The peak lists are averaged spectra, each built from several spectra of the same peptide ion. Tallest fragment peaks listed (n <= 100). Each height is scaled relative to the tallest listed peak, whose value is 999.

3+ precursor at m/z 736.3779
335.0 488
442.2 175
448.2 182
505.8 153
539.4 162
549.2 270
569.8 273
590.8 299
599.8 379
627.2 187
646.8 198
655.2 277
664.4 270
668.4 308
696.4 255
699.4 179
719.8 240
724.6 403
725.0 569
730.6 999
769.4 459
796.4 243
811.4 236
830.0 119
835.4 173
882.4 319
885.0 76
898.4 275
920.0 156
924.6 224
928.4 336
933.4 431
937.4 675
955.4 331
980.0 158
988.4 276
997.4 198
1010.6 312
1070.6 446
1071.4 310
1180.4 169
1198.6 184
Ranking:
- DVKPVTEIQQNGSDFTITSK 99%
Share of listed intensity explained: 60%
Protein match: Fatty acid-binding protein 10-A, liver basic (fabp10a, Q9I8L5)
Taxon: Danio rerio
Order not shown by the fragments: D1-V2, P4-V5, T6-E7, T18-K20
Peak annotations: 335.0 is y3; 448.2 is y4; 549.2 is y5; 696.4 is y6; 811.4 is y7; 898.4 is y8; 955.4 is y9; 719.8 is y13++; 835.4 is y15++; 933.4 is y17++; 997.4 is y18++; 539.4 is b5; 769.4 is b7; 882.4 is b8; 442.2 is b8++; 1010.6 is b9; 505.8 is b9++; 569.8 is b10++; 627.2 is b11++; 655.2 is b12++; 830.0 is b15++; 937.4 is b17++; 646.8 is b12-NH3++ or b12-H2O++; 730.6 is p-H2O+++

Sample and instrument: organism=Danio rerio. Acquired with CID fragmentation. Fragments were measured at unit resolution, so match them within 0.5 m/z.